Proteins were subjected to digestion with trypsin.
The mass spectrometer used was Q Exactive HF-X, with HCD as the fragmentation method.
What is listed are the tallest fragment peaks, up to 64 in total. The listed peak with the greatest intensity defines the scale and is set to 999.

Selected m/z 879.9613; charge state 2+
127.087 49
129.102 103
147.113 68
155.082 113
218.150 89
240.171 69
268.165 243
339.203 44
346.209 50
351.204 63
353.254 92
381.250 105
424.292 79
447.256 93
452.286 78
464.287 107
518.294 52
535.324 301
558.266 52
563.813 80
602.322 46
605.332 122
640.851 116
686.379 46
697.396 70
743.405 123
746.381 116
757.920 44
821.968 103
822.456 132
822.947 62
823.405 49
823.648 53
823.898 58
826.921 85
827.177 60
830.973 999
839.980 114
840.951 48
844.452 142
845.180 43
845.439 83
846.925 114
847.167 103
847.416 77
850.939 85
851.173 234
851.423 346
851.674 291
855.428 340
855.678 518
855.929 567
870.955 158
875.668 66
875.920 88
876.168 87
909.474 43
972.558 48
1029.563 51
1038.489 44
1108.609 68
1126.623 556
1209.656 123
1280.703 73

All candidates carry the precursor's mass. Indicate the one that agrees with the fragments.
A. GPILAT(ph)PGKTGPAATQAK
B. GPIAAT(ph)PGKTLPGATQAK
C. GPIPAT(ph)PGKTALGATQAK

A, sequence GPILAT(ph)PGKTGPAATQAK. Matches (b and y ions) = 16 for A, 9 for B and 8 for C.

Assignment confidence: 0.99
Marked peaks: a2 127.087 | y1-18 129.102 | y1 147.113 | b2 155.082 | y2 218.150 | a3 240.171 | b3 268.165 | y3 346.209 | a4 353.254 | b4 381.250 | a5 424.292 | y4 447.256 | b5 452.286 | y5 518.294 | b6-98 535.324 | y12(2+) 563.813 | y13-98(2+) 605.332 | y14-98(2+) 640.851 | y7 686.379 | y15-98(2+) 697.396 | y8 743.405 | y15(2+) 746.381 | b17-98(2+) 757.920 | precursor-98(2+) 830.973 | y9 844.452 | precursor-18(2+) 870.955 | y11 1029.563 | y12-18 1108.609 | y12 1126.623 | y13-98 1209.656 | y14-98 1280.703